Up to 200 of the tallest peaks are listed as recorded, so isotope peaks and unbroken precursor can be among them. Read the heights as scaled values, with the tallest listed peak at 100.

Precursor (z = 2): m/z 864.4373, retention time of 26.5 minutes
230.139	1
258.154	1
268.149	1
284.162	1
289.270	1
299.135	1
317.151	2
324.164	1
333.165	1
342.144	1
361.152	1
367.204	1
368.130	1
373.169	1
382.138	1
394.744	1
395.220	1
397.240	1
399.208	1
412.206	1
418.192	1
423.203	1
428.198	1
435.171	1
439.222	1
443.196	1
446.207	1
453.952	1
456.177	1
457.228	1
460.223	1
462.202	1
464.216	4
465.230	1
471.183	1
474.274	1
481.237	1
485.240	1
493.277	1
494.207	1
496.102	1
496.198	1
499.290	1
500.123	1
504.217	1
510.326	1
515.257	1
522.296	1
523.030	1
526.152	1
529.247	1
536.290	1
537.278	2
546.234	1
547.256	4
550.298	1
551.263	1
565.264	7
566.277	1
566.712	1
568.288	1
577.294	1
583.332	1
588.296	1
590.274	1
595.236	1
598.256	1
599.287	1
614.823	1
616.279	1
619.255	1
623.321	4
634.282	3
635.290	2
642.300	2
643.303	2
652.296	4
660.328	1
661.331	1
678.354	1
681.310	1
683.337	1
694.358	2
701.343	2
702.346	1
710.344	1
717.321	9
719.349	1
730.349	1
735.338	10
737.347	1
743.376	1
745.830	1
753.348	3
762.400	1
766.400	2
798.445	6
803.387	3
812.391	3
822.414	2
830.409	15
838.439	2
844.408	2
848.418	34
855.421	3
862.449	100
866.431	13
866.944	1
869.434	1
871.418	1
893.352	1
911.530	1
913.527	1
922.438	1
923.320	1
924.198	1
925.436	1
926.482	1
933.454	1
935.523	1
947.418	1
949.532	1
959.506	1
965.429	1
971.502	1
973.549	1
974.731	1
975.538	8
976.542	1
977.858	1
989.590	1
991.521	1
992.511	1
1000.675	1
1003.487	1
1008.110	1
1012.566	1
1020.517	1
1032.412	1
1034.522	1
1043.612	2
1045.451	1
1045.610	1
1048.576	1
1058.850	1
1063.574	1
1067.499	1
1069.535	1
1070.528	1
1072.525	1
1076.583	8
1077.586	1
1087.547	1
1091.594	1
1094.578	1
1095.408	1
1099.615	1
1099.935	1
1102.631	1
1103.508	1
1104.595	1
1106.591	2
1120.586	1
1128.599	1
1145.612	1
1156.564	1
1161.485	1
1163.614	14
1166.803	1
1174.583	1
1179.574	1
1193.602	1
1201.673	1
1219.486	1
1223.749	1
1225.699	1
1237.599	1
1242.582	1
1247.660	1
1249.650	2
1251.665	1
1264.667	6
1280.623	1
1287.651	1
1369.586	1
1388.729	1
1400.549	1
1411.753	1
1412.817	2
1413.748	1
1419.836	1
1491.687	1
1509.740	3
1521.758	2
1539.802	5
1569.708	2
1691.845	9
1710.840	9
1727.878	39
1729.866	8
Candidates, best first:
* STQFTSTIPAASIM(+15.99)TR (secure, 99%)
Chemical formula: C73H122N20O26S | Calculated monoisotopic mass: 1726.8560 Da | Precursor mass error: +2.3 ppm | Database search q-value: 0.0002 | Neutral mass: 1726.860 Da | Stretches of unproven order: S1-T2, P9-A10, M14-R16
Fragment annotation:
423.203,y3
536.290,y4
623.321,y5
694.358,y6
862.449,y8
975.538,y9
1076.583,y10
1163.614,y11
1264.667,y12
1539.802,y14
317.151,b3
464.216,b4
565.264,b5
652.296,b6
753.348,b7
866.431,b8
1034.522,b10
258.154,y2-H2O
798.445,y8-CH4SO
911.530,y9-CH4SO
1099.615,y11-CH4SO
1145.612,y11-H2O
299.135,b3-H2O
446.207,b4-H2O
547.256,b5-H2O
634.282,b6-H2O
735.338,b7-H2O
848.418,b8-H2O
1087.547,b11-H2O
1174.583,b12-H2O
838.439,a8
1727.878,precursor
635.290,b6-H2O 13C
976.542,y9 13C
1077.586,y10 13C

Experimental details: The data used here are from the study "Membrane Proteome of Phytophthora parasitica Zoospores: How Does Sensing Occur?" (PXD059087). Source species: Phytophthora nicotianae. The sample: material: zoospore flagella membrane fraction; time: zoospore stage; medium: V8 liquid medium, then 2% water agar for 7 days, zoospores released in water; extract: membrane-enriched (Mem-PER), SDS-PAGE gel band in-gel tryptic digest. Digestion was done with trypsin. Source instrument: timsTOF Pro.